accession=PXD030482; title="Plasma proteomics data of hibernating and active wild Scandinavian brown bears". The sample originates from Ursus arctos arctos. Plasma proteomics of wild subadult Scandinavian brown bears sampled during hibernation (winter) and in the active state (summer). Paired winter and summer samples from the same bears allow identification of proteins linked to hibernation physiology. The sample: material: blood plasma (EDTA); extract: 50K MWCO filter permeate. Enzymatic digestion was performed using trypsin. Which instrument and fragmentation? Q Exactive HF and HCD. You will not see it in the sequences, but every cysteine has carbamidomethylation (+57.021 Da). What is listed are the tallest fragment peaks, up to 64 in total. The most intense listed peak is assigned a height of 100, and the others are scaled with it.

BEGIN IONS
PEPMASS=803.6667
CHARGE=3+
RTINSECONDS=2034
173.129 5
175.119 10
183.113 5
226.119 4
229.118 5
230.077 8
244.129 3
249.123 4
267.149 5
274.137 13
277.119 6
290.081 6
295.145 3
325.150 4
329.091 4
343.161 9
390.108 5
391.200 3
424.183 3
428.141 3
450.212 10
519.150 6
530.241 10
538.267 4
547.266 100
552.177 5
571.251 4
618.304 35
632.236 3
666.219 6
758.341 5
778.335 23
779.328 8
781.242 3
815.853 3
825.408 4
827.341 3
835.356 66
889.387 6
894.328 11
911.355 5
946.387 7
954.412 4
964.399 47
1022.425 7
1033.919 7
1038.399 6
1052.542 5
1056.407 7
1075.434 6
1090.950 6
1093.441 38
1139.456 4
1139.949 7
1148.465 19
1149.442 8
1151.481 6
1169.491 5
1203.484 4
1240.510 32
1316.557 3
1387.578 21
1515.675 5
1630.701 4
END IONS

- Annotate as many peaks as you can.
  175.119 [y1+ +R]; 450.212 [y4+ +GSM]; 547.266 [y5+ +P]; 274.137 [y5++]; 618.304 [y6+ +A]; 778.335 [y7+ +C]; 835.356 [y8+ +G]; 964.399 [y9+ +E]; 1093.441 [y10+ +E]; 1240.510 [y11+ +F]; 1387.578 [y12+ +F]; 1515.675 [y13+ +K]; 758.341 [y13++]; 1630.701 [y14+ +D]; 815.853 [y14++]; 889.387 [y15++ +F]; 1033.919 [y17++ +CE]; 1090.950 [y18++ +N]; 1148.465 [y19++ +N[+0.9840]]; 229.118 [b2+ +IN[+0.9840]]; 343.161 [b3+ +N]; 632.236 [b5+ +CE]; 894.328 [b7+ +FD]; 1022.425 [b8+ +K]; 1169.491 [b9+ +F]; 1316.557 [b10+ +F]; 530.241 [y5-NH3+]; 946.387 [y9-H2O+]; 1075.434 [y10-H2O+]; 1139.456 [y19-H2O++]; 1139.949 [y19-NH3++]; 325.150 [b3-H2O+]; 1151.481 [b9-H2O+]; 226.119 [internal APG]; 230.077 [internal N[+0.9840]N]; 244.129 [internal DK]; 249.123 [internal EF-CO]; 267.149 [internal FF-CO]; 277.119 [internal EF]; 290.081 [internal CE]; 295.145 [internal FF]; 390.108 [internal N[+0.9840]NC]; 391.200 [internal FDK]; 519.150 [internal N[+0.9840]NCE]; 538.267 [internal FDKF]; 552.177 [internal CEFD]

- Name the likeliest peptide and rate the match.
  IN[+0.9840]NCEFDKFFEEGCAPGSMR
Chance of being right: 0.98

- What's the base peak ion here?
  mz=547.266; ion=y5+; description=the last 5 residues (PGSMR), charge 1+

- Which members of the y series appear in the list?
  y1, y4, y5, y6, y7, y8, y9, y10, y11, y12, y13, y14, y15, y17, y18 and y19.

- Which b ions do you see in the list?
  b2, b3, b5, b7, b8, b9 and b10.